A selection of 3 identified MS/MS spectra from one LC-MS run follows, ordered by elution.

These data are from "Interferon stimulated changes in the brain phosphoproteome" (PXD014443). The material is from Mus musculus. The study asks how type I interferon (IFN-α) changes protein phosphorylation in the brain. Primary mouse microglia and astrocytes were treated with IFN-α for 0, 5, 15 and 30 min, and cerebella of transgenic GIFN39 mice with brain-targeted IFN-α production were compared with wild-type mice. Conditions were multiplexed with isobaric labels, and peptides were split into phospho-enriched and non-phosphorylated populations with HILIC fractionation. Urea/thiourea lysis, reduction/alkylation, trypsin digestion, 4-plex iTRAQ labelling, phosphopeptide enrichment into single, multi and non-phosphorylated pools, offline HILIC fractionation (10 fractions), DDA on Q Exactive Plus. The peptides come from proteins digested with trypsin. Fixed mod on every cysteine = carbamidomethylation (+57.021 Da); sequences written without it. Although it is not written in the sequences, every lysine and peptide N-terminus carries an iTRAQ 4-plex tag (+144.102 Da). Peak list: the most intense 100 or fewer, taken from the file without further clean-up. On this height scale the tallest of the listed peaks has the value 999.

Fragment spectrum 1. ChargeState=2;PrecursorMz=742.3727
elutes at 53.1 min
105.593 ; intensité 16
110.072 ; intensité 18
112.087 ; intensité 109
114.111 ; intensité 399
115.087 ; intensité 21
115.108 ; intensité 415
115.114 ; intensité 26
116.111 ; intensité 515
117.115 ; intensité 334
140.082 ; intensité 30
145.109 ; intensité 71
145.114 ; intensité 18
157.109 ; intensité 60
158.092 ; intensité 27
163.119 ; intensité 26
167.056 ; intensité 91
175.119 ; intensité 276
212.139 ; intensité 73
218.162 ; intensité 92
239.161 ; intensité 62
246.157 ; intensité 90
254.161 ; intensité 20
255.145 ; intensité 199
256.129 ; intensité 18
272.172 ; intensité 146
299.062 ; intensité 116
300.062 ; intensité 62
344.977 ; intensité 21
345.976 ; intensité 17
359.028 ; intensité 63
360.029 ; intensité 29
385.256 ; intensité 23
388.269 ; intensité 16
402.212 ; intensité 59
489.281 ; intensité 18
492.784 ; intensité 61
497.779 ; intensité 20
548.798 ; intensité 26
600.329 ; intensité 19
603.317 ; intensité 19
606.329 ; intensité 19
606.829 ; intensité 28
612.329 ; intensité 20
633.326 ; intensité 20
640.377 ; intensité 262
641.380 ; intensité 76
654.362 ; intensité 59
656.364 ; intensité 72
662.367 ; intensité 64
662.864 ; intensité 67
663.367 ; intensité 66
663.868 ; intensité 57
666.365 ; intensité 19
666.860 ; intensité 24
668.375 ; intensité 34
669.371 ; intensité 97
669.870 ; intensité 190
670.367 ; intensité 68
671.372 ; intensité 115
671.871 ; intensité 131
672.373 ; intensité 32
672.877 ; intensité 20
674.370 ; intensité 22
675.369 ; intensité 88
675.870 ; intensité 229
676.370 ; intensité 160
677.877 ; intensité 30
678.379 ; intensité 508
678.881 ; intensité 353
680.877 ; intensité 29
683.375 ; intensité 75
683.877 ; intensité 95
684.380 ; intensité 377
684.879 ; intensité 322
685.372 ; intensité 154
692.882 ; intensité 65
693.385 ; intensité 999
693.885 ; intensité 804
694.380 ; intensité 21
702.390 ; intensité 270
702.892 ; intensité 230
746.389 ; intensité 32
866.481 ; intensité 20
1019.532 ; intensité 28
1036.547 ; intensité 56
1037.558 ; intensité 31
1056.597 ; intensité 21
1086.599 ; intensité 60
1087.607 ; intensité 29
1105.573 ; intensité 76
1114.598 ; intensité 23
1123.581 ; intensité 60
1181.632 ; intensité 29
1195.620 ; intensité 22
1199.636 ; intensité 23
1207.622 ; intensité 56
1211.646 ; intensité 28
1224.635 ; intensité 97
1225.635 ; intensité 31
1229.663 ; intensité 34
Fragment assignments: y1 175.119 | y2 272.172 | y3 385.256 | y6 640.377 | y9²⁺ 492.784 | b1 246.157 | y1-H2O 157.109 | y1-NH3 158.092 | y2-H2O 254.161 | y2-NH3 255.145 | y8-NH3 866.481 | b3-H3PO4 402.212 | b6-H3PO4 746.389 | b10-H3PO4 1114.598 | b11-H3PO4 1211.646 | b11-H3PO4²⁺ 606.329 | a1 218.162 | precursor-H3PO4²⁺ 693.385 | internal PAS 256.129 | imm R-NH3 112.087 | tag ion 145.109 | reporter 114.111 | reporter 115.108 | reporter 115.114 | reporter 116.111 | reporter 117.115 | b11-H3PO4²⁺ M+1 606.829 | y6 M+1 641.380 | precursor-H3PO4²⁺ M+1 693.885
Likeliest peptide: TSS[Phospho]TSRPASLPR
Reliability: strong
Not ruled out: -

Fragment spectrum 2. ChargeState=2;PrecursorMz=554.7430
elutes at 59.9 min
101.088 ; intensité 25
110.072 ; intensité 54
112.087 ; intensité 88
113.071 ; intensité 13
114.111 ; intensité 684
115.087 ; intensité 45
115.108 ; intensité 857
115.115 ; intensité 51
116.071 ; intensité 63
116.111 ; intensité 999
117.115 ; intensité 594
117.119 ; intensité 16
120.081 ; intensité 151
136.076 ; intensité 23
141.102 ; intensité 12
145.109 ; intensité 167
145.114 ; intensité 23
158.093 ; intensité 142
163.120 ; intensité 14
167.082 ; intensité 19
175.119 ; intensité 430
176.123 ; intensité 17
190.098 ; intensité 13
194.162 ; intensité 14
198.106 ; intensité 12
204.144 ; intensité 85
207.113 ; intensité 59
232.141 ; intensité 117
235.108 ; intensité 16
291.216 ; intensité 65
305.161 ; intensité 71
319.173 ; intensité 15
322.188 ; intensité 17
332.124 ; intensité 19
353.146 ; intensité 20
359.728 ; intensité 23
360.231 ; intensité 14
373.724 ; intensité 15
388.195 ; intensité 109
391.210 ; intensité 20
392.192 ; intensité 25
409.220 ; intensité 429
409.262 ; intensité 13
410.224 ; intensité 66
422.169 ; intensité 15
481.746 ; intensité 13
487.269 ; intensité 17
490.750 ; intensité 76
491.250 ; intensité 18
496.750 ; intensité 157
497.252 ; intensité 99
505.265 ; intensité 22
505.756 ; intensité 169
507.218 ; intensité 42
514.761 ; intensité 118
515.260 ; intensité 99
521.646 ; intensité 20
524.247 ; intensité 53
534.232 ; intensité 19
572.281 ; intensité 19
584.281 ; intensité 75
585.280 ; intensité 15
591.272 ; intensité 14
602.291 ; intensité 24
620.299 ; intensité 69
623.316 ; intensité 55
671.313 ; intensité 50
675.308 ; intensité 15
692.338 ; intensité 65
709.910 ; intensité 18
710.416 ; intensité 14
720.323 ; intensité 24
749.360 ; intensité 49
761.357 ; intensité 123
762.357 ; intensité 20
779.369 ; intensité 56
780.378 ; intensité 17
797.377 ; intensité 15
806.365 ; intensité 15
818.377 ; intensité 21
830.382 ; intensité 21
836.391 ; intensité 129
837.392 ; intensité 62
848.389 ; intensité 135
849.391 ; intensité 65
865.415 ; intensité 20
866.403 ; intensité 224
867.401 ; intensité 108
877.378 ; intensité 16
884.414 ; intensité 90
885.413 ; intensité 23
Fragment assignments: y1 175.119 | y2 322.188 | y3 409.220 | y4 524.247 | y5 623.316 | b1 232.141 | b2 319.173 | y1-NH3 158.093 | y2-NH3 305.161 | y3-H2O 391.210 | y3-NH3 392.192 | y4-NH3 507.218 | y6-H3PO4 692.338 | y7-H3PO4 779.369 | b3-H3PO4 388.195 | b4-H3PO4 487.269 | b5-H3PO4 602.291 | b7-H3PO4 836.391 | a1 204.144 | precursor-H3PO4²⁺ 505.756 | internal SF-CO 207.113 | internal SF 235.108 | imm R-NH3 112.087 | imm F 120.081 | tag ion 145.109 | reporter 114.111 | reporter 115.108 | reporter 115.115 | reporter 116.111 | reporter 117.115 | reporter 117.119 | y1 M+1 176.123 | y3 M+1 410.224 | y7-H3PO4 M+1 780.378 | b7-H3PO4 M+1 837.392
Likeliest peptide: SSS[Phospho]VDSFR
Reliability: very strong
Not ruled out: -

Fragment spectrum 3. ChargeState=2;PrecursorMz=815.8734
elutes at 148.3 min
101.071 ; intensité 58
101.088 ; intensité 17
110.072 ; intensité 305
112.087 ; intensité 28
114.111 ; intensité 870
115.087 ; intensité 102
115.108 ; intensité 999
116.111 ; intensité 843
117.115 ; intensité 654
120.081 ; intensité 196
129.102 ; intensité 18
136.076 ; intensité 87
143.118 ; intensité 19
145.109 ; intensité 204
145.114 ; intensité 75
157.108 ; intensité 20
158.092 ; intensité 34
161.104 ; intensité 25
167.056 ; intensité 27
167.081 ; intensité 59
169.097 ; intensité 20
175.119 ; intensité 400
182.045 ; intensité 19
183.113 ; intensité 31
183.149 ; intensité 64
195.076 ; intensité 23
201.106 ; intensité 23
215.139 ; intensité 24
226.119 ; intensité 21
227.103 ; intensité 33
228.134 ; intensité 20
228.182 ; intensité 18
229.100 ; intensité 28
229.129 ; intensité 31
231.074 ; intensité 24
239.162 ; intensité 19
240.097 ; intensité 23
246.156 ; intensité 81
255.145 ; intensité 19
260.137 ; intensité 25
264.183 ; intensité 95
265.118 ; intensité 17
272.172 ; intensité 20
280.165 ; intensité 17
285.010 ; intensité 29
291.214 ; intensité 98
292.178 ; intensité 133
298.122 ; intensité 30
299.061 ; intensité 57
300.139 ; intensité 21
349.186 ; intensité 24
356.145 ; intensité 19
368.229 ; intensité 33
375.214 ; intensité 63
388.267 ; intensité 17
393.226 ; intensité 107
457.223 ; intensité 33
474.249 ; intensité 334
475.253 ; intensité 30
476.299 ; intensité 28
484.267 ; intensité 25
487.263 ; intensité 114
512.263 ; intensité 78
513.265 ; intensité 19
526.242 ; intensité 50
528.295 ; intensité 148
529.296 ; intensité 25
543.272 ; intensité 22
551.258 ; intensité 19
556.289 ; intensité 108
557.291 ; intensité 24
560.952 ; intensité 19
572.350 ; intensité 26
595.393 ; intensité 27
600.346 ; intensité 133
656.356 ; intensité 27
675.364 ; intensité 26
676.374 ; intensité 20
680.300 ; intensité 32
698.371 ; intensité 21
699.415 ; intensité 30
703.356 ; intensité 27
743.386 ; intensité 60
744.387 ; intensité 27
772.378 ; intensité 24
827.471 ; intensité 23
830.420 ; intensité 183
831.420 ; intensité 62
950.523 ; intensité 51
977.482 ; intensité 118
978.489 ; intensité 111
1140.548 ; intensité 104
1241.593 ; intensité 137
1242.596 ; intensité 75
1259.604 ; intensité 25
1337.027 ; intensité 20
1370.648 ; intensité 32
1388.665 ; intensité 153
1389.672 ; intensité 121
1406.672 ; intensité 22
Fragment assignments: y1 175.119 | y2 246.156 | y4 474.249 | b1 292.178 | b2 393.226 | b3 556.289 | b4 703.356 | y1-H2O 157.108 | y1-NH3 158.092 | y2-NH3 229.129 | y4-NH3 457.223 | y5-H3PO4 543.272 | y6-H3PO4 656.356 | y7-H3PO4 743.386 | y8-H3PO4 830.420 | y9-H3PO4 977.482 | y10-H3PO4 1140.548 | y11-H3PO4 1241.593 | b2-H2O 375.214 | b5-H2O 772.378 | a1 264.183 | a3 528.295 | a4 675.364 | internal PM-CO 201.106 | internal PM 229.100 | internal TY 265.118 | internal PMA 300.139 | imm R-NH3 112.087 | imm F 120.081 | imm Y 136.076 | tag ion 145.109 | reporter 114.111 | reporter 115.108 | reporter 116.111 | reporter 117.115 | y4 M+1 475.253 | a3 M+1 529.296 | b3 M+1 557.291 | y7-H3PO4 M+1 744.387 | y8-H3PO4 M+1 831.420 | y9-H3PO4 M+1 978.489 | y11-H3PO4 M+1 1242.596
Likeliest peptide: FTYFSSLS[Phospho]PMAR
Reliability: very strong
Not ruled out: -